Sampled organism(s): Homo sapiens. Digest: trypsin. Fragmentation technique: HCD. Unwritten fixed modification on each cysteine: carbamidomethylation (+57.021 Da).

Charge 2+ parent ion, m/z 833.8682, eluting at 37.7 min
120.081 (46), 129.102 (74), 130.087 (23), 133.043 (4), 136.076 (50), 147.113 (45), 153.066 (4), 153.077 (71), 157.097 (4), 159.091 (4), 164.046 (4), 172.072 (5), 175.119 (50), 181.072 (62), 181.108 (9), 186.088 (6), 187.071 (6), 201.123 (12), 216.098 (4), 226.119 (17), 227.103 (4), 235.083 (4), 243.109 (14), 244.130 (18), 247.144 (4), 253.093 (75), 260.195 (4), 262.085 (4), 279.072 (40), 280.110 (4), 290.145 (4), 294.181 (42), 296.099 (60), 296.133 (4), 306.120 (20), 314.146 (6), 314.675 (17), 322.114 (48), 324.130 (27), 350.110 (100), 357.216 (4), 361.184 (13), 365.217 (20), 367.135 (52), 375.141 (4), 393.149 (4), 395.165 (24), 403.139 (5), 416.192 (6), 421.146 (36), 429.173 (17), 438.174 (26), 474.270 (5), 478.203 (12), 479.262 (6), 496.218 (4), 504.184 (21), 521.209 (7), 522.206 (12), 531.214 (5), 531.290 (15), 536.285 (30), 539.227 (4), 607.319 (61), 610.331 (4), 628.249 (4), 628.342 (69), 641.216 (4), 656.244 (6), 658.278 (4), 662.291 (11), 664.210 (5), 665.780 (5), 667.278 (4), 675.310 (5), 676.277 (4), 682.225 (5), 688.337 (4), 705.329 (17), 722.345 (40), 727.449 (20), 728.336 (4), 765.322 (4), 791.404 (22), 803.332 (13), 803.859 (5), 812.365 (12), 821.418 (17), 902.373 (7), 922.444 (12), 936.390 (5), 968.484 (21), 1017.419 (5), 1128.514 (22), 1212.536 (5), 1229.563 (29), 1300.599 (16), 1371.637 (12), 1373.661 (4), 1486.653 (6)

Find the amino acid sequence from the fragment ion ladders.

The precursor is at m/z 833.8682, its charge is 2+, and its neutral mass is 1665.722 Da.

Stepping through the y ions from the C-terminus, beginning from water plus a proton (19.018):
y1 147.113: +128.095 = K
y2 294.181: +147.068 = F
y3 365.217: +71.036 = A
y4 479.262: +114.045 = N
y5 536.285: +57.023 = G
y6 607.319: +71.034 = A
y7 722.345: +115.026 = D
y8 821.418: +99.073 = V
y9 968.484: +147.066 = F
y10 1128.514: +160.030 = C(+57.02)
y11 1229.563: +101.049 = T
y12 1300.599: +71.036 = A
y13 1371.637: +71.038 = A
y14 1486.653: +115.016 = D
The whole peptide (MH+) lies 180.08 above the last y ion, matching H with the terminal +43.01

b ladder (N-terminus first), start = proton (1.007):
b1 181.072: +180.065 = H with the terminal +43.01
b2 296.099: +115.027 = D
b3 367.135: +71.036 = A
b4 438.174: +71.039 = A

The peptide (+43.01)-HDAATCFVDAGNAFK is the match, with a theoretical mass of 1665.721 Da.

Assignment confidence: 99%
Fragment matches: {"immonium F": 120.081, "y1-H2O": 129.102, "y1-NH3": 130.087, "immonium C(cam)": 133.043, "y1": 147.113, "a1": 153.077, "int. GN": 172.072, "b1": 181.072, "int. NA": 186.088, "int. DA": 187.071, "int. AAT-H2O": 226.119, "int. AGN": 243.109, "int. AAT": 244.130, "int. FV": 247.144, "int. TC": 262.085, "y2": 294.181, "b2": 296.099, "int. AGNA": 314.146, "y3": 365.217, "b3": 367.135, "b4": 438.174, "y4": 479.262, "b5-H2O": 521.209, "int. CFVD": 522.206, "y5": 536.285, "y6": 607.319, "y7": 722.345, "y8": 821.418, "y9": 968.484, "y10": 1128.514, "y11-NH3": 1212.536, "y11": 1229.563, "y12": 1300.599, "y13": 1371.637, "y14": 1486.653}